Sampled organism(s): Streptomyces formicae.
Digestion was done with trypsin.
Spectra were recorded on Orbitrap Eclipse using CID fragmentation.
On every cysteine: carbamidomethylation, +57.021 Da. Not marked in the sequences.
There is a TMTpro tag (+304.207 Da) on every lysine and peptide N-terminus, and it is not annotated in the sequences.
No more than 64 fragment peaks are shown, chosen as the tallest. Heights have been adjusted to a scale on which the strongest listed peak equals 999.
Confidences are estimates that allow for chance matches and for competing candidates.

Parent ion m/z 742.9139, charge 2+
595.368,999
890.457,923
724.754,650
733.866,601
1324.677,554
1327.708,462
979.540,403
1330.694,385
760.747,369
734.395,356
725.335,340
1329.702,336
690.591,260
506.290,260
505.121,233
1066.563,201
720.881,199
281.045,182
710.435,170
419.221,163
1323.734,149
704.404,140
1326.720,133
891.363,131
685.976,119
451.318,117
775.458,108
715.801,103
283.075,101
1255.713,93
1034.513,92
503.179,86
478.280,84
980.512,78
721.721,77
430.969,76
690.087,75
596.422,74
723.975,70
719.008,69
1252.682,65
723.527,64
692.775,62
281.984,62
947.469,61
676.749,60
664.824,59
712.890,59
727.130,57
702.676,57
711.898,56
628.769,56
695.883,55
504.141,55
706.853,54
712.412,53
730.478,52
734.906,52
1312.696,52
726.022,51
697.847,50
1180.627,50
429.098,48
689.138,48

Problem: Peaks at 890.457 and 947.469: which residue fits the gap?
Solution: The distance between the peaks is 57.012, which fits the residue mass of glycine (G), 57.021.

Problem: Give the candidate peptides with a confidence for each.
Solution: NSPTADGSK
Assignment confidence: 0.99

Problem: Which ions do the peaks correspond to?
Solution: y1 = 451.318, a2 = 478.280, b2 = 506.290, y3 = 595.368, b4 = 704.404, precursor-NH3++ = 734.395, precursor-NH3++ iso1 = 734.906, b6 = 890.457, b7 = 947.469, y7 = 979.540, b8 = 1034.513, y8 = 1066.563